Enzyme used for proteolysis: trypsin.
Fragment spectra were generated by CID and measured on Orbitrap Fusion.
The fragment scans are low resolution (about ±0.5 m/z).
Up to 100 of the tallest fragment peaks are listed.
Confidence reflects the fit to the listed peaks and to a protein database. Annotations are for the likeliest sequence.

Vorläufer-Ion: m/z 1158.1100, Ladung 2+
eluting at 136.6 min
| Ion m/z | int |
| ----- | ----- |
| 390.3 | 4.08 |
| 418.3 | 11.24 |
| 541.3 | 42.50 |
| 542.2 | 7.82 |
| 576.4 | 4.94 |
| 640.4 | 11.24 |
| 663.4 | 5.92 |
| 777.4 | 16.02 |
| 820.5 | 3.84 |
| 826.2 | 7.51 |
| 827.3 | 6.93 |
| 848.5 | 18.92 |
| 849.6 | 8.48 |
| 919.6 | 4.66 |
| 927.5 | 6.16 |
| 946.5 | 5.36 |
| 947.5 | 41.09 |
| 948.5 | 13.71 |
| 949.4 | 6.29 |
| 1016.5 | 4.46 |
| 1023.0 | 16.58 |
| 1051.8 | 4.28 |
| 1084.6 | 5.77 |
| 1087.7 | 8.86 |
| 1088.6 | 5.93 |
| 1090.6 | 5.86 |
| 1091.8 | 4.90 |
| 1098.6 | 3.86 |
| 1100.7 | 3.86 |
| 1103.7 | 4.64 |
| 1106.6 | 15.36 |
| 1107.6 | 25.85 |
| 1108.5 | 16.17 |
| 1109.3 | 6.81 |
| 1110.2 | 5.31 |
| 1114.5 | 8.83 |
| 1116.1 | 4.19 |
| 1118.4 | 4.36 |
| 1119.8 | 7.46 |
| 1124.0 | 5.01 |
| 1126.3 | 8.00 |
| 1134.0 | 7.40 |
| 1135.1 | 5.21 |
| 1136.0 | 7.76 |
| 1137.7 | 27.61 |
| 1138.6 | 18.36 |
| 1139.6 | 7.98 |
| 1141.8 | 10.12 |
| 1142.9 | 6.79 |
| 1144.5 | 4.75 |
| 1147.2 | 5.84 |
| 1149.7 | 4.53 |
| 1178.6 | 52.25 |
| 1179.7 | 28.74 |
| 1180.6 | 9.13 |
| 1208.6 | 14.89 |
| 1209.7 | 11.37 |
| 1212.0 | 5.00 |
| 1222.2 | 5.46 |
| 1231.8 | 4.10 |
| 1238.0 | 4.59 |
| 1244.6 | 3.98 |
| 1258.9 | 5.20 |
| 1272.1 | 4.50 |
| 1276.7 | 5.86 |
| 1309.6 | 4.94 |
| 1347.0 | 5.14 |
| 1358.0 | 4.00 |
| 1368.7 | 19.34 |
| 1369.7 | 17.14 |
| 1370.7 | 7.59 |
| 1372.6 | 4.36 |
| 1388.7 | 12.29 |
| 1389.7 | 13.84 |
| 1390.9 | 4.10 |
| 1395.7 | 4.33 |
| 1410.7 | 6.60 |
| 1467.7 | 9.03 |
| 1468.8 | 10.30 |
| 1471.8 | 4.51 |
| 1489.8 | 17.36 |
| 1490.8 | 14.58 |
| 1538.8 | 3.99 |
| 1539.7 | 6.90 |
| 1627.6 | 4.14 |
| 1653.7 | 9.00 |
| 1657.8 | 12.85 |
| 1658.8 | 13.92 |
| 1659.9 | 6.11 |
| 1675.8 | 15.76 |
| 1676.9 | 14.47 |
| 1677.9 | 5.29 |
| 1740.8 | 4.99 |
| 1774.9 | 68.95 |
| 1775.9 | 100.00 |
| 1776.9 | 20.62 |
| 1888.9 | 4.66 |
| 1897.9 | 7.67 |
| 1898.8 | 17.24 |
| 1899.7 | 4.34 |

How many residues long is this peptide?
Its length is 19 residues.

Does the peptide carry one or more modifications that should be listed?
Yes. To report: a TMTpro tag on the N-terminus and carbamidomethylation on C8.

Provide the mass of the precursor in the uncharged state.
The expression (m/z − 1.00728) × 2 evaluates to 2314.205 Da.

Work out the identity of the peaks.
m/z 541.3: y5
m/z 640.4: y6
m/z 927.5: y8
m/z 1137.7: y10
m/z 1208.6: y11
m/z 1368.7: y12
m/z 1467.7: y13
m/z 1538.8: y14
m/z 1897.9: y18
m/z 418.3: b1
m/z 576.4: b3
m/z 663.4: b4
m/z 777.4: b5
m/z 848.5: b6
m/z 947.5: b7
m/z 1107.6: b8
m/z 1178.6: b9
m/z 1388.7: b11
m/z 1489.8: b12
m/z 1675.8: b13
m/z 1774.9: b14
m/z 1090.6: b8-NH3
m/z 1471.8: b12-H2O
m/z 1657.8: b13-H2O
m/z 390.3: a1
m/z 820.5: a6
m/z 919.6: a7
m/z 542.2: y5 isotope
m/z 849.6: b6 isotope
m/z 948.5: b7 isotope
m/z 1108.5: b8 isotope
m/z 1138.6: y10 isotope
m/z 1179.7: b9 isotope
m/z 1209.7: y11 isotope
m/z 1369.7: y12 isotope
m/z 1468.8: y13 isotope
m/z 1490.8: b12 isotope
m/z 1676.9: b13 isotope

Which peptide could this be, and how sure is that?
(tmtpro)-ISASNAVC(cam)APLTWVPGDPR (firm)

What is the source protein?
Mediator of RNA polymerase II transcription subunit 4 (MED4, Q9NPJ6), residues 155 to 173.

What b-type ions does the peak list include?
b1, b3, b4, b5, b6, b7, b8, b9, b11, b12, b13 and b14.

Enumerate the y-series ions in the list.
y5, y6, y8, y10, y11, y12, y13, y14 and y18.

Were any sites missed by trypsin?
Count: 0.